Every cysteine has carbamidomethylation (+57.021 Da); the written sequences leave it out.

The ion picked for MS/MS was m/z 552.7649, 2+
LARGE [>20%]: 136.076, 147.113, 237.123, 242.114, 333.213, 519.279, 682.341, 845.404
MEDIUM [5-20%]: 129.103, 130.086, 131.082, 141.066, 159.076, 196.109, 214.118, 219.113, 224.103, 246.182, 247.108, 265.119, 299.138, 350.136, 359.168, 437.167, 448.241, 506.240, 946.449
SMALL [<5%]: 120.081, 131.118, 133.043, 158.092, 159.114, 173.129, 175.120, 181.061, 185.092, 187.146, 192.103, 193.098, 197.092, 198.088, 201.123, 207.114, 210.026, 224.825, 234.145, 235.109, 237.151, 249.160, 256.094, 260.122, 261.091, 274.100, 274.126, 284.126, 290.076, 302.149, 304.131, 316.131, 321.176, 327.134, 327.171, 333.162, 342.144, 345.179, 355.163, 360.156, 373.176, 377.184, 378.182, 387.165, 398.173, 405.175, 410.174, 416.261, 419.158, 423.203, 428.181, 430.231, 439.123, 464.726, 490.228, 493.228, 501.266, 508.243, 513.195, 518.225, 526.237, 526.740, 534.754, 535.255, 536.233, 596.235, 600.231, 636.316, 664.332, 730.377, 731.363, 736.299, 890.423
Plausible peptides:
  GTTYYADSVK | near certain
Mods: none; Theoretical neutral mass: 1103.5135 Da; Mass error: +1.6 ppm; Matched intensity: 72%; Bonds covered: 8 of 9; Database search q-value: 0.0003; From protein: Immunoglobulin alpha-2 heavy chain (P0DOX2); Position in protein: 55-64; Observed mass: 1103.515 Da; Specificity: one end was not made by the enzyme; Residues whose order the peaks leave open: G1-T2
Fragment annotation:
mz,ion
129.10,y1-H2O
130.09,y1-NH3
131.08,a2
136.08,immonium Y
141.07,b2-H2O
147.11,y1
159.08,b2
207.11,internal YA-CO
235.11,internal YA
237.12,internal TY-CO
242.11,b3-H2O
246.18,y2
247.11,internal TY-H2O
260.12,b3
265.12,internal TY
299.14,internal YY-CO
327.13,internal YY
333.16,y6-NH3++
333.21,y3
350.14,internal YAD
398.17,internal YYA
405.18,b4-H2O
410.17,internal TYY-H2O
423.20,y7++
428.18,internal TYY
430.23,y4-H2O
437.17,internal YADS
448.24,y4
464.73,y8-H2O++
501.27,y5-H2O
513.20,internal YYAD
519.28,y5
664.33,y6-H2O
682.34,y6
845.40,y7
946.45,y8

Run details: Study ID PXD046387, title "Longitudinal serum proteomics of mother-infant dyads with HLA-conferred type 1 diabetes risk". The sample was prepared from Homo sapiens. Recorded for this sample: material: serum; clinical group: HLA-conferred type 1 diabetes risk; time: time of delivery. The protein sample was treated with trypsin for digestion. The spectra come from Q Exactive HF, and fragmentation was by HCD.